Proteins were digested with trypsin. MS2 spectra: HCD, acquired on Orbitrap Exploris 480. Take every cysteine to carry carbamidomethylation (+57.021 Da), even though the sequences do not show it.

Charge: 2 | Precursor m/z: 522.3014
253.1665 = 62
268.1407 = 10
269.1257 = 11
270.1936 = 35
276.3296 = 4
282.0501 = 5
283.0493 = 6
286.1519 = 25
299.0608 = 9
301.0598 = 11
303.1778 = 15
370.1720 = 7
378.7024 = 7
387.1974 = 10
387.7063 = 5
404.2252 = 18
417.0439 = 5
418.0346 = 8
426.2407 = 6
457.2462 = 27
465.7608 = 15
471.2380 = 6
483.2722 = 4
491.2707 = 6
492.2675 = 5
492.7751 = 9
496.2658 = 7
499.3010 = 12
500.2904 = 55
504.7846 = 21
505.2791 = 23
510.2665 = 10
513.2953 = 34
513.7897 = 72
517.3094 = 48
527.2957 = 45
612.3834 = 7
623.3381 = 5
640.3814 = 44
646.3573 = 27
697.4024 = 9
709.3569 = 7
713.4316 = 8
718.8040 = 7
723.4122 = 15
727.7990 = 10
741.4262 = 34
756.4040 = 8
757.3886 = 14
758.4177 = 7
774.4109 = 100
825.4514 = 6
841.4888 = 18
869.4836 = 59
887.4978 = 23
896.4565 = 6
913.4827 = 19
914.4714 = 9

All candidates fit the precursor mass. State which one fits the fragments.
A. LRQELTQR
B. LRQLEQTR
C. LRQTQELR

Option A. Matched b and y ions per candidate: 12 for A, 8 for B and 9 for C.

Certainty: 0.99
Matched peaks:
y6	774.4109
p-NH3++	513.7897
b2-NH3	253.1665
b7	869.4836
y4	517.3094
b4	527.2957
b5	640.3814
b2	270.1936
b6	741.4262
p-H2O++	513.2953
y7-NH3++	457.2462
y5	646.3573
y2-NH3	286.1519
y7-NH3	913.4827
y3	404.2252
a7	841.4888
y7++	465.7608
y2	303.1778
b6-H2O	723.4122
y6-NH3	757.3886
y4-H2O	499.3010
y3-NH3	387.1974
b4-NH3	510.2665
a6	713.4316
y6-H2O	756.4040
y6-H2O++	378.7024
a5	612.3834
b7-H2O++	426.2407
y6++	387.7063